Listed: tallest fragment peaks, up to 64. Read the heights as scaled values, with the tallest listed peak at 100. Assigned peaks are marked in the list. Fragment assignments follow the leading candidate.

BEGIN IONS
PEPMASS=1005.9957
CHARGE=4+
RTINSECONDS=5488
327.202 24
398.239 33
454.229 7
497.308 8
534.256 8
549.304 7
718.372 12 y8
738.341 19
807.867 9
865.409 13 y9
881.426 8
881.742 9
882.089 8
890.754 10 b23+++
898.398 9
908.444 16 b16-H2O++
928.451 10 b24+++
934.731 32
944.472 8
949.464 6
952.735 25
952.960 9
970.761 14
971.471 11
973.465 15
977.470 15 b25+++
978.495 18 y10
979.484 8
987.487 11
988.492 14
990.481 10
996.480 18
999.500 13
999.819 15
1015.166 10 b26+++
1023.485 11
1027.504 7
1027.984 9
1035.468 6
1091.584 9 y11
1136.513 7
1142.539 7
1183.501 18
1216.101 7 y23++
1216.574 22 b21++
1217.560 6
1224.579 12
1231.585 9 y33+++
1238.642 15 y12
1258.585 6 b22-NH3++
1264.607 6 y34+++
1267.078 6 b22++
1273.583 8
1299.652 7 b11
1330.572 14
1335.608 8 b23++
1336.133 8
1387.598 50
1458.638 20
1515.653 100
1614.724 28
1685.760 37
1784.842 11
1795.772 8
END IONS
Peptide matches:
- TQVC[+57.0215]GILREELYQGDAFHQADTHIFIIM[+15.9949]GASGDLAK - high, 90%
Modifications: carbamidomethylation on C4 and oxidation on M28
Monoisotopic mass: 4019.9510 Da
Error: +0.7 ppm
Intensity explained: 22%
Backbone bonds with an ion: 12 of 35
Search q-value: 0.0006
Source protein: Glucose-6-phosphate 1-dehydrogenase X (G6pdx, Q00612)
Location: 10-45
Observed mass: 4019.954 Da
Order taken from the database: T1-Q2, C4-L11, Y12-Q13, G14-D21, G29-K36
Looks chimeric with: NIVAVGAGFC[+57.0215]DGLGFGDNTK (2+, m/z 1006.48): b3 327.202, b4 398.239, b5 497.308, y5 534.256, y7 738.341, y11 1183.501, y12 1330.572, y13 1387.598, y14 1458.638, y15 1515.653, y16 1614.724, y17 1685.760

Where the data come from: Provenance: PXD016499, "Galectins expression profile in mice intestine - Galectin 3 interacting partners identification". Derived from Mus musculus. Sample conditions: strain: C57BL/6; material: jejunum enterocytes. enzyme=trypsin. Peptide fragmentation: HCD.